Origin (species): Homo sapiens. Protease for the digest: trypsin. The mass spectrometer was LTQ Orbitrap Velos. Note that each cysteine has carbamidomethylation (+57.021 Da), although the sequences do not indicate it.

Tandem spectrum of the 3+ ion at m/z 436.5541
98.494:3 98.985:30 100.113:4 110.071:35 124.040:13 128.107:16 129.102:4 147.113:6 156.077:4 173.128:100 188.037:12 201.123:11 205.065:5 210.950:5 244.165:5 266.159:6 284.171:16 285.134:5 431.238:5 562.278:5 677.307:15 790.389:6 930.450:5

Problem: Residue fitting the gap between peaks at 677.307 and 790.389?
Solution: That is a gap of 113.082, so it matches leucine or isoleucine (L/I) (residue mass 113.084).

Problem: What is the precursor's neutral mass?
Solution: 1306.640 Da = 3 × (m/z − 1.00728).

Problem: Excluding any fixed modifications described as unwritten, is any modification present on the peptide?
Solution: Yes (oxidation on M5).

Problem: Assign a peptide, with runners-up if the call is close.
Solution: SIIGM(ox)IDMFHK [99%]

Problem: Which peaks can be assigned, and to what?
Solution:
m/z 110.071: immonium H
m/z 129.102: y1-H2O
m/z 147.113: y1
m/z 173.128: a2
m/z 201.123: b2
m/z 205.065: internal GM(ox)
m/z 266.159: y2-H2O
m/z 284.171: y2
m/z 285.134: internal FH
m/z 431.238: y3
m/z 562.278: y4
m/z 677.307: y5
m/z 790.389: y6
m/z 930.450: y8-CH4SO

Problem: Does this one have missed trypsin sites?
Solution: Count: 0.

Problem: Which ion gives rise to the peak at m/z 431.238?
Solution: m/z 431.238 is assigned as y3, that is, the last 3 residues (FHK), charge 1+.